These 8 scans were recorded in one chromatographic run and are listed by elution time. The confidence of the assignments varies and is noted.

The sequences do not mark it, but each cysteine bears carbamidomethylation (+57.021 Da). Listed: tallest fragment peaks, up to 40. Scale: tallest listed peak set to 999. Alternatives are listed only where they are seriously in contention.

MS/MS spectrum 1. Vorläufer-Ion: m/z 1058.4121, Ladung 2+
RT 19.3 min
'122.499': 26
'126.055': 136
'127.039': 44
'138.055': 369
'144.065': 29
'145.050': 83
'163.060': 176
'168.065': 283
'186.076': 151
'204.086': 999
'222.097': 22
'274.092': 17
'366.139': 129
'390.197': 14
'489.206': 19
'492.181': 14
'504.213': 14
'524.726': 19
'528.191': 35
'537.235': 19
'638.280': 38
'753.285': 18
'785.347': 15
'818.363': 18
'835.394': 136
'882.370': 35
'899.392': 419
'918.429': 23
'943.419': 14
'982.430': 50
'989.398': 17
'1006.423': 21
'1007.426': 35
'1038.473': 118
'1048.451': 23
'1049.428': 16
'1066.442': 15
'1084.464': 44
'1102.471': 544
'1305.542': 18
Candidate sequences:
* N(+1216.42)FTM(+15.99)NEK, high
Assigned peaks: ox HexNAc = 204.086, Y1 = 1102.471, Y0 = 899.392, ox HexNAc fragment = 138.055, ox HexNAc-2H2O = 168.065, ox HexNAc-H2O = 186.076, ox HexHexNAc = 366.139, y5 = 638.280, ox Hex2HexNAc = 528.191, ox HexNAc fragment = 144.065, y4 = 537.235, Y2 = 1305.542, b6 = 753.285, y6 = 785.347, y3 = 390.197

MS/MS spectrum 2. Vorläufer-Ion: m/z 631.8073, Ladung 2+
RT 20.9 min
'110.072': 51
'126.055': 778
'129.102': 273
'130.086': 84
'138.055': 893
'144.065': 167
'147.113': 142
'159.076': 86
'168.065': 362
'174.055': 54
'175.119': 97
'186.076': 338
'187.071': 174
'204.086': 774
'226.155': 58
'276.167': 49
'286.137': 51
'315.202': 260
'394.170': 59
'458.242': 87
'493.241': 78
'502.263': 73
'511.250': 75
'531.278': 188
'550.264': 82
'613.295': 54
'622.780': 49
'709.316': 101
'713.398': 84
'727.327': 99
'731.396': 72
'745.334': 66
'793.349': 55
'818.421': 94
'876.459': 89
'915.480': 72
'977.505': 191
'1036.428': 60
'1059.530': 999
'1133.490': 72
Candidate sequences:
* SGPSTVSEPAK with O-linked sugar of composition HexNAc1 (+203.079 Da); the site is not settled, high
Assigned peaks: Y0 = 1059.530, ox HexNAc fragment = 138.055, ox HexNAc = 204.086, ox HexNAc-2H2O = 168.065, ox HexNAc-H2O = 186.076, y1-H2O = 129.102, y3 = 315.202, y5 = 531.278, ox HexNAc fragment = 144.065, y1 = 147.113, b8-H2O = 727.327, y8 = 818.421, y9²⁺ = 458.242, y1-NH3 = 130.086, b6-H2O = 511.250, y7 = 731.396, y9 = 915.480, b8 = 745.334, PST internal = 286.137

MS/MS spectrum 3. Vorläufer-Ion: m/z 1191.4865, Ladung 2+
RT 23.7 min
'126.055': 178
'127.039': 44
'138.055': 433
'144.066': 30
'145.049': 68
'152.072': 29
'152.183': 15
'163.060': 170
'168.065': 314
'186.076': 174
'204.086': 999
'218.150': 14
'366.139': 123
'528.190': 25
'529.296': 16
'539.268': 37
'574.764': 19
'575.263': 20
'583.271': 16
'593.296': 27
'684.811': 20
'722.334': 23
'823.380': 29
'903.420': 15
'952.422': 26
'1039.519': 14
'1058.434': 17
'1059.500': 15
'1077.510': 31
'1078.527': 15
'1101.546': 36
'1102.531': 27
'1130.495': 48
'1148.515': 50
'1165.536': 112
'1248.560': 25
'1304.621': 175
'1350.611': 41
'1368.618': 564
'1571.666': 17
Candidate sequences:
* VN(+1216.42)ETEM(+15.99)DIAK, high
Assigned peaks: ox HexNAc = 204.086, Y1 = 1368.618, ox HexNAc fragment = 138.055, ox HexNAc-2H2O = 168.065, ox HexNAc-H2O = 186.076, ox HexHexNAc = 366.139, Y0 = 1165.536, ox HexNAc fragment = 144.066, y7 = 823.380, y5 = 593.296, y8 = 952.422, ox Hex2HexNAc = 528.190, y6 = 722.334, Y1²⁺ = 684.811, y5-CH4SO = 529.296, Y0²⁺ = 583.271, y2 = 218.150

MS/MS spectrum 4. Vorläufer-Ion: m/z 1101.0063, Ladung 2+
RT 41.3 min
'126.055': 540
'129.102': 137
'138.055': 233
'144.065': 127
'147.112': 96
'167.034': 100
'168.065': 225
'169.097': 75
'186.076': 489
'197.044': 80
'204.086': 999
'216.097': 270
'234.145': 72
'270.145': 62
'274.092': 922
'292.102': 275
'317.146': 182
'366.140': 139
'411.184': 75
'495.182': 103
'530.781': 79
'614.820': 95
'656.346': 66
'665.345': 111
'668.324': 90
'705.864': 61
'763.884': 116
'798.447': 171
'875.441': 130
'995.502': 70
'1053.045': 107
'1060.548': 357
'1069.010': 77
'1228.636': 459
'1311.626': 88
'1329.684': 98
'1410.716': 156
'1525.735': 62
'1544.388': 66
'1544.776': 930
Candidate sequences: no peptide assigned

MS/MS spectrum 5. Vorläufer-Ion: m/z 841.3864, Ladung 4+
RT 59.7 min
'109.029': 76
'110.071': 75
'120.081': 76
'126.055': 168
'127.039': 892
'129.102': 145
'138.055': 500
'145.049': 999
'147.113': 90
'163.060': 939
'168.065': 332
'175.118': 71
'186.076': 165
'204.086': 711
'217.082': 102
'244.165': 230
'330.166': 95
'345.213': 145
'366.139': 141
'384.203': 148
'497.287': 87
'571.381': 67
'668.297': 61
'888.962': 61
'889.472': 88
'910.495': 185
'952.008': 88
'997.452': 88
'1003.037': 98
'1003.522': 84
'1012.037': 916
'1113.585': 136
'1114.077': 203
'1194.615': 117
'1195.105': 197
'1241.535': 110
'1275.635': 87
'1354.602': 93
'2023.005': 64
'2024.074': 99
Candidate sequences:
* VFHIHN(+1540.53)ESWVLLTPK selected as M+2, high
Assigned peaks: Y1²⁺ = 1012.037, ox HexNAc = 204.086, ox HexNAc fragment = 138.055, ox HexNAc-2H2O = 168.065, y2 = 244.165, Y0²⁺ = 910.495, ox HexNAc-H2O = 186.076, b3 = 384.203, y3 = 345.213, y1-H2O = 129.102, ox HexHexNAc = 366.139, Y2²⁺ = 1113.585, ES internal = 217.082, y1 = 147.113, b4 = 497.287, Y4²⁺ = 1275.635, Imm-F = 120.081, Imm-H = 110.071, y5 = 571.381

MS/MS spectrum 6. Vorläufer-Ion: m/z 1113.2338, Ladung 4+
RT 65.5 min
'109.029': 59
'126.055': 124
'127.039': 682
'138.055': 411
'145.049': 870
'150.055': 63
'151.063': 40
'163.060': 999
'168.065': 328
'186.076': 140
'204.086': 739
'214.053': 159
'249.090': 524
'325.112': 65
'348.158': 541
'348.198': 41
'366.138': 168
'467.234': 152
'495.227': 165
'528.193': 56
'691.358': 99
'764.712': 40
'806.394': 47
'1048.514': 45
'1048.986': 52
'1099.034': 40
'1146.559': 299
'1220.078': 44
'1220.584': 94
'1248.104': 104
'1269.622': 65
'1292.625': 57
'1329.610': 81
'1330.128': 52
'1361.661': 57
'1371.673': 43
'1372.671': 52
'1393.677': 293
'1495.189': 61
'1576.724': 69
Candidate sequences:
* TM(+15.99)VFPVMYLN(+1864.63)ESVHIDKETASR selected as M+2, high
Assigned peaks: ox HexNAc = 204.086, b3 = 348.158, b2 = 249.090, ox HexNAc fragment = 138.055, ox HexNAc-2H2O = 168.065, Y1²⁺ = 1393.677, ox HexHexNAc = 366.138, b4 = 495.227, a4 = 467.234, ox HexNAc-H2O = 186.076, b6 = 691.358, Y2²⁺ = 1495.189, ox Hex2HexNAc = 528.193, y12 M+1 = 1372.671, y7 = 806.394, y12 = 1371.673

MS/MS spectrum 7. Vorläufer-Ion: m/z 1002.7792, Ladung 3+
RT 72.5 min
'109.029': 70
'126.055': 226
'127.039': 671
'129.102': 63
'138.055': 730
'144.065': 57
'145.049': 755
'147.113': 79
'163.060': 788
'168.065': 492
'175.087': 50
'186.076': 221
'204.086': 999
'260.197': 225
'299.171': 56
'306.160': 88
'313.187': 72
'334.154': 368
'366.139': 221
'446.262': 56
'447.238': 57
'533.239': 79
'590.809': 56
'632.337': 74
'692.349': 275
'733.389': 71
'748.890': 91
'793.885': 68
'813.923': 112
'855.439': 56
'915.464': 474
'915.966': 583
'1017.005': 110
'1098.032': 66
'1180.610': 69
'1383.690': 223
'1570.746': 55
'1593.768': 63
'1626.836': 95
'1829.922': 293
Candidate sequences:
* FWLPHN(+1378.48)VTWADLK selected as M+1, high
Assigned peaks: ox HexNAc = 204.086, ox HexNAc fragment = 138.055, Y1²⁺ M+1 = 915.966, ox HexNAc-2H2O = 168.065, Y1²⁺ = 915.464, b2 = 334.154, Y1 = 1829.922, y2 = 260.197, ox HexNAc-H2O = 186.076, ox HexHexNAc = 366.139, Y0²⁺ = 813.923, Y2²⁺ = 1017.005, Y0 = 1626.836, a2 = 306.160, y1 = 147.113, y5 = 632.337, y6 = 733.389, y10 = 1180.610, Y3²⁺ = 1098.032, y1-H2O = 129.102, ox HexNAc fragment = 144.065, b3 = 447.238, y10²⁺ = 590.809, y4 = 446.262

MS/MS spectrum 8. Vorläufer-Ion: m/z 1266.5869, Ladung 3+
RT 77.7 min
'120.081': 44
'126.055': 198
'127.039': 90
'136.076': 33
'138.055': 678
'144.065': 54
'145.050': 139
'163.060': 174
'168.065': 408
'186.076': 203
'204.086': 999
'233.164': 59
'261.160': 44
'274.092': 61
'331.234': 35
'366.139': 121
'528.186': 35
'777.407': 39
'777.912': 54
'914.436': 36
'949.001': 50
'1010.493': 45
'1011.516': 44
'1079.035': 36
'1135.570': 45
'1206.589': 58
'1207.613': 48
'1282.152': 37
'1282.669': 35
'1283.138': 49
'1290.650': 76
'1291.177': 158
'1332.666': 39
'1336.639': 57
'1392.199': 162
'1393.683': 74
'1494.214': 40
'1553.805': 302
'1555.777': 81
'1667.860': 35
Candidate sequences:
* FLYN(+1216.42)FTQIPHLAGTEQNFQLAK selected as M+1, high
Assigned peaks: ox HexNAc = 204.086, ox HexNAc fragment = 138.055, ox HexNAc-2H2O = 168.065, y14 = 1553.805, ox HexNAc-H2O = 186.076, Y1²⁺ = 1392.199, ox HexHexNAc = 366.139, Y0²⁺ = 1290.650, a2 = 233.164, ox HexNAc fragment = 144.065, y14²⁺ M+1 = 777.912, y10 = 1135.570, b8-NH3 = 1010.493, b2 = 261.160, Imm-F = 120.081, y14²⁺ = 777.407, b7 = 914.436, y3 = 331.234, ox Hex2HexNAc = 528.186, Imm-Y = 136.076

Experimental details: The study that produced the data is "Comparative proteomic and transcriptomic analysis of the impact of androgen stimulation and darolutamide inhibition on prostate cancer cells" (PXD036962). The sample is from Homo sapiens. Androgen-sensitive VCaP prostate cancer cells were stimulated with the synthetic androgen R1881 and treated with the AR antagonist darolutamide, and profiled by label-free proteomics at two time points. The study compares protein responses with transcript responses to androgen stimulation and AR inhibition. Sample conditions: strain: VCaP; material: prostate cancer cell line. Digestion enzyme: trypsin. Data were collected with HCD fragmentation on Q Exactive Plus.